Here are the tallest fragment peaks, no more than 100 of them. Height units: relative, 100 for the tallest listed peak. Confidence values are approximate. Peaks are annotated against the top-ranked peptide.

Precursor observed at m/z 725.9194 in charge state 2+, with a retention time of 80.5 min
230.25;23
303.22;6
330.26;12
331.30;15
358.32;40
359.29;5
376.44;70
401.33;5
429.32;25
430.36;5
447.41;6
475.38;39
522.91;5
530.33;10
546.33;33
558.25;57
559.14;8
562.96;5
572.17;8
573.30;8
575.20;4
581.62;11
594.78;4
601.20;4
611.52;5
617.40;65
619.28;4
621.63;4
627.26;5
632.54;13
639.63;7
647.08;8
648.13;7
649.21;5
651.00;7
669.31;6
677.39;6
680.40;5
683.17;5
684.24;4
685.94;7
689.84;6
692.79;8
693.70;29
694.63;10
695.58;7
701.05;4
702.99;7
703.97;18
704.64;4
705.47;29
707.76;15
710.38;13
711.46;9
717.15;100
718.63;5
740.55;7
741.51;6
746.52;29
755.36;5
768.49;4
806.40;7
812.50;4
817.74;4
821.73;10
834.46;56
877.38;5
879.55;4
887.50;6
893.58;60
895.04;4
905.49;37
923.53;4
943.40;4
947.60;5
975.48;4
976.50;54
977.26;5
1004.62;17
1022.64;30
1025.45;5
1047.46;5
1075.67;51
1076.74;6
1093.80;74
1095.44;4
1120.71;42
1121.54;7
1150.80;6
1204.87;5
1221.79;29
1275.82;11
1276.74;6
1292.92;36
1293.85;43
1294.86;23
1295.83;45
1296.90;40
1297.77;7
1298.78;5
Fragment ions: y(1) +K[TMT6plex] (376.44), y(2) +V (475.38), y(3) +A (546.33), y(4) +A (617.40), y(5) +E (746.52), y(6) +F (893.58), y(6)^2 (447.41), y(7) +E (1022.64), y(8) +A (1093.80), b(1) +[TMT6plex]-Q (358.32), b(2) +A (429.32), b(3) +E (558.25), b(4) +F (705.47), b(5) +E (834.46), b(6) +A (905.49), b(7) +A (976.50), b(8) +V (1075.67), y(7)-18 (1004.62), b(6)-18 (887.50), a(1) (330.26), a(2) (401.33), a(3) (530.33), a(4) (677.39), prec-18^2 (717.15), b(2) isotope (430.36), b(3) isotope (559.14), b(8) isotope (1076.74)
Candidate sequences: {"[TMT6plex]-QAEFEAAVK[TMT6plex]": "firm"}
Mods: a TMT 6/10/11-plex tag on the N-terminus and a TMT 6/10/11-plex tag on K9 | Bond coverage: 8 of 8 | Protein: Antibiotic biosynthesis monooxygenase (PAPYR_4720, A0ABQ8UKS2) | Protein positions: 15-23 | Measured neutral mass: 1449.824 Da

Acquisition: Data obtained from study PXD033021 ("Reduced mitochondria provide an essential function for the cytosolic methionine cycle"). The origin of the sample is Paratrimastix pyriformis. Recorded for this sample: material: cells; tmt channels: differential centrifugation subcellular fractions (LOPIT). Cleavage enzyme: trypsin. The instrument was Orbitrap Fusion, and the fragmentation method was CID. Fragment tolerance: 0.5 m/z.